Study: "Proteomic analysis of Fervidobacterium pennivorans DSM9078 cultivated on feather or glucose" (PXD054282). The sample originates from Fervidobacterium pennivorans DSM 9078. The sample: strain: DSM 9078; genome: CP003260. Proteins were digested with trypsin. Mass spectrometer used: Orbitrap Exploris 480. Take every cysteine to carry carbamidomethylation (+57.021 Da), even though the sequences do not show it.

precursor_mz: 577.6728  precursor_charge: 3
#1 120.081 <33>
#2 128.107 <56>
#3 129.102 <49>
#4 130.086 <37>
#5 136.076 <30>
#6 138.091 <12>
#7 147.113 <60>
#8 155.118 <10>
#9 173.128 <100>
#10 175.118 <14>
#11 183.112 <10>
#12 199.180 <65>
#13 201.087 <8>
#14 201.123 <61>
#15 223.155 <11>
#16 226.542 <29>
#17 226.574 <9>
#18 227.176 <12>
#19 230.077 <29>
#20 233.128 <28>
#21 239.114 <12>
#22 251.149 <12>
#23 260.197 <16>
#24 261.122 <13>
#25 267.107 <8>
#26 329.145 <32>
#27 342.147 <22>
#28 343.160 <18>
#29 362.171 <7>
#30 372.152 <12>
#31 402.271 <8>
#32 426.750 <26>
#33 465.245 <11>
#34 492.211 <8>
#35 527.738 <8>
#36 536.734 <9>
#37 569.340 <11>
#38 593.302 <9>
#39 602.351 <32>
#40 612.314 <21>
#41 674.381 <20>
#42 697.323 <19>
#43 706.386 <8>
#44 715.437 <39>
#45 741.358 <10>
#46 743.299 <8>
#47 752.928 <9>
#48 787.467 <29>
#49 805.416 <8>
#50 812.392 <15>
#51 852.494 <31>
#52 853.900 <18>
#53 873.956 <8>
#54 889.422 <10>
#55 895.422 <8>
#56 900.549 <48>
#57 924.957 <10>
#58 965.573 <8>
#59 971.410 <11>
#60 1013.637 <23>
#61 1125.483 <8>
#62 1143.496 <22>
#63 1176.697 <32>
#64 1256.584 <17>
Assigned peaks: 136.076 is imm. Y, 175.118 is y1, 199.180 is a2, 227.176 is b2, 329.145 is internal NDV, 343.160 is internal IND, 492.211 is internal NDVY, 674.381 is y5, 752.928 is y12(2+), 787.467 is y6, 900.549 is y7, 1013.637 is y8, 1176.697 is y9
Matches: {"LINDVYILLEEKIR": 0.99}
Formula: C80H135N19O23
Theoretical neutral mass: 1729.9978 Da
Share of listed intensity explained: 25%
Backbone bonds with an ion: 7 of 13
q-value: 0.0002
Source protein: histidine kinase (Ferpe_1515, H9UDJ0)
Precursor neutral mass: 1729.997 Da
Order taken from the database: N3-V5, E10-I13